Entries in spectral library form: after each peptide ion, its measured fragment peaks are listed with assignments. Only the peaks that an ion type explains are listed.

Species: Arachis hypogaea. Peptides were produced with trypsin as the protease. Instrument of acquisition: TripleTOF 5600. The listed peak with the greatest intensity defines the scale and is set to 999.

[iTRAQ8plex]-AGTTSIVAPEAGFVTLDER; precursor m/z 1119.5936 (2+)
304.159(999) y2
1005.600(545) b8
934.557(511) b7
376.257(506) b1
704.385(450) b5-H2O
1304.655(429) y12
1233.604(408) y11
1110.569(331) precursor-H2O^2
175.123(292) y1
1111.095(292) precursor-NH3^2
1007.504(289) y9
633.320(276) y5
835.488(273) b6
635.377(271) b4
1231.676(254) b10
722.414(233) b5
1403.728(233) y13
532.290(195) y4
516.307(193) b3-H2O
534.311(193) b3
817.454(191) b6-H2O
936.465(178) y8
433.272(174) b2
305.220(173) cleaved tag
419.182(165) y3
1216.588(159) y11-NH3
1404.711(156) y13+i
Match probability: 99%